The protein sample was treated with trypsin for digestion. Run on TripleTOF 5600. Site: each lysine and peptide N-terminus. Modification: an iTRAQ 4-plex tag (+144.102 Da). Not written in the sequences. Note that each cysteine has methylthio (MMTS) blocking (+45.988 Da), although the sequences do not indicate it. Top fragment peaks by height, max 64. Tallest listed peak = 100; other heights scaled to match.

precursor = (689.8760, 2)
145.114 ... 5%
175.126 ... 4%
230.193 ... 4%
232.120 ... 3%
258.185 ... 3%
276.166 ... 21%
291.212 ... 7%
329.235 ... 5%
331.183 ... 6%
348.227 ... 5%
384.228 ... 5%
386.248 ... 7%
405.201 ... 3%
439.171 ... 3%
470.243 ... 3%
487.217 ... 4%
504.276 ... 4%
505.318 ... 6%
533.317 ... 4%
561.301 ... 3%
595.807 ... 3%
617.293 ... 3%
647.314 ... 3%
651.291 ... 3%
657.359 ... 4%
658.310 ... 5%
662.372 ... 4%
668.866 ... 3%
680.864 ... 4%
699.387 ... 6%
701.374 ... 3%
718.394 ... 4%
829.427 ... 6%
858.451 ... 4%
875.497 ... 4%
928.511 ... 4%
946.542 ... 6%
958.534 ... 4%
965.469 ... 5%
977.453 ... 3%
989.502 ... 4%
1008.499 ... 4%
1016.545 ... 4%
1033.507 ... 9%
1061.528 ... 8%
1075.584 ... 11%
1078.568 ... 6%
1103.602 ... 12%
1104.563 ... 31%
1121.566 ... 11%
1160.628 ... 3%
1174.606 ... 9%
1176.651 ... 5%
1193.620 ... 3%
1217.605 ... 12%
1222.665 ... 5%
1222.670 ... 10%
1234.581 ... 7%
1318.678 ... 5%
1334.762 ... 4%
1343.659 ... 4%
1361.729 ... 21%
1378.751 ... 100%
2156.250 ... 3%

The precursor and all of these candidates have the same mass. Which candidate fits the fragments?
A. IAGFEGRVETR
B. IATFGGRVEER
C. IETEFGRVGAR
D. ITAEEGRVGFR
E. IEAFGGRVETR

Best fit: A
b and y ions with a match: 9 for A, 4 for B, 1 for C, 1 for D and 6 for E.

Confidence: 99%
Identified fragments: y2 276.166 | b2 329.235 | b3 386.248 | y4 504.276 | b4 533.317 | b5 662.372 | prec-H2O 2+ 680.864 | y6-H2O 699.387 | b6-H2O 701.374 | y7-NH3 829.427 | b7-NH3 858.451 | b7 875.497 | y9-NH3 1033.507 | b9 1103.602 | y10-NH3 1104.563 | y10 1121.566 | prec 1378.751